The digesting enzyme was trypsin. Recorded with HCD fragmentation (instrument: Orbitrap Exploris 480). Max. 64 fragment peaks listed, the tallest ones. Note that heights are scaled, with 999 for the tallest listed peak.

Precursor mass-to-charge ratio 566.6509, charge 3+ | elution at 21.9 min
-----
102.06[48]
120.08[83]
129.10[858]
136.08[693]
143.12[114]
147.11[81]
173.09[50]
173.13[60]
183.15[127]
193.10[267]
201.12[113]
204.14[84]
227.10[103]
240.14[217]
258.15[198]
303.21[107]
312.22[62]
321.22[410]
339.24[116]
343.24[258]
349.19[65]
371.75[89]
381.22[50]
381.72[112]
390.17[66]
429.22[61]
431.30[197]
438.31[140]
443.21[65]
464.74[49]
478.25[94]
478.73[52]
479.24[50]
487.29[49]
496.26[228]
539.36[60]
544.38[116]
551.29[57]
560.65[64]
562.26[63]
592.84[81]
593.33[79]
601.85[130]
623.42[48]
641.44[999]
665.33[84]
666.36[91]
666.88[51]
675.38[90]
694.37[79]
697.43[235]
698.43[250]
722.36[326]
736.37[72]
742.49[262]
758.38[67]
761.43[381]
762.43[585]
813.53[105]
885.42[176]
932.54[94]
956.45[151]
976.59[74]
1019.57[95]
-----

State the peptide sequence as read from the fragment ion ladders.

The precursor, m/z 566.6509 with charge state 3+, has neutral mass 1696.931 Da.

y ladder, read from the C-terminal end, beginning with water plus a proton (19.018):
y1 147.11: +128.09 = K
y2 204.14: +57.03 = G
y3 303.21: +99.07 = V
y4 431.30: +128.09 = K
y5 544.38: +113.08 = L/I
y6 641.44: +97.06 = P
y7 742.49: +101.05 = T
y8 813.53: +71.04 = A
y9 976.59: +163.06 = Y
Going from the last y ion to the whole peptide (MH+): 721.35 = a gap, not read here

b series (read from the N-terminus; start 1.007, a proton):
b 349.19: +348.18 = a gap, not read here
b 496.26: +147.07 = F
b 722.36: +226.10 = a mass that would fit E + P
b 885.42: +163.06 = Y
b 956.45: +71.03 = A

Sequence with mass gaps: {348.18}F{226.10}YATPLKVGK. Read L as L or I.

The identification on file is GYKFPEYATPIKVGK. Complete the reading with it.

The gap of 348.18 is GYK, calculated 348.180.
The gap of 226.10 is PE, calculated 226.095.
Total: 1696.919 Da calculated, 1696.931 Da from the precursor.

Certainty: very strong, 99%
What each peak is: 147.11 = y1, 204.14 = y2, 303.21 = y3, 431.30 = y4, 544.38 = y5, 641.44 = y6, 321.22 = y6++, 742.49 = y7, 371.75 = y7++, 813.53 = y8, 976.59 = y9, 601.85 = y11++, 675.38 = y12++, 349.19 = b3, 496.26 = b4, 722.36 = b6, 885.42 = b7, 443.21 = b7++, 956.45 = b8, 478.73 = b8++, 129.10 = y1-H2O, 592.84 = y11-H2O++, 593.33 = y11-NH3++, 478.25 = b4-H2O, 193.10 = a2, 560.65 = prec-H2O+++, 173.09 = int AT, 227.10 = int PE, 339.24 = int PIK, 390.17 = int PEY, 438.31 = int PIKV, 562.26 = int PEYAT, 102.06 = immonium E, 120.08 = immonium F, 136.08 = immonium Y